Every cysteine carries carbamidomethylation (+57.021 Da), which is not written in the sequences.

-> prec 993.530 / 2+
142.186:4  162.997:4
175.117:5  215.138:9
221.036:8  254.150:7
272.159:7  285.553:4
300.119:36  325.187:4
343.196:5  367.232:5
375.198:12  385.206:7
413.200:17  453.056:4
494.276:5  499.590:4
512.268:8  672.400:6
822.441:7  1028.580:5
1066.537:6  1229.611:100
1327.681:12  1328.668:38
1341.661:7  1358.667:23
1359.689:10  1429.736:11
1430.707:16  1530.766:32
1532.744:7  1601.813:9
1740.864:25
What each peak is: y1 +R (175.117) | y3 +AE (375.198) | y6 +ALL (672.400) | y9 +DLQ (1028.580) | y12 +QSD (1358.667) | y13 +A (1429.736) | y14 +T (1530.766) | y15 +A (1601.813) | b3 +GLT (272.159) | y12-NH3 (1341.661) | b3-H2O (254.150) | b4-H2O (367.232)
Proposed peptides: {"GLTLATAQSDDLQALLAER": "99%"}
Modified residues: none
Observed mass: 1985.045 Da
Stretches of unproven order: G1-T3, Q8-D10, D11-Q13, A14-L16, A17-E18

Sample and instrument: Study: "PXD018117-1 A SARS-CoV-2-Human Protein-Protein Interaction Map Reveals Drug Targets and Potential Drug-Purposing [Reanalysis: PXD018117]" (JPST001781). The protein sample was treated with trypsin for digestion. Recorded on Q Exactive Plus.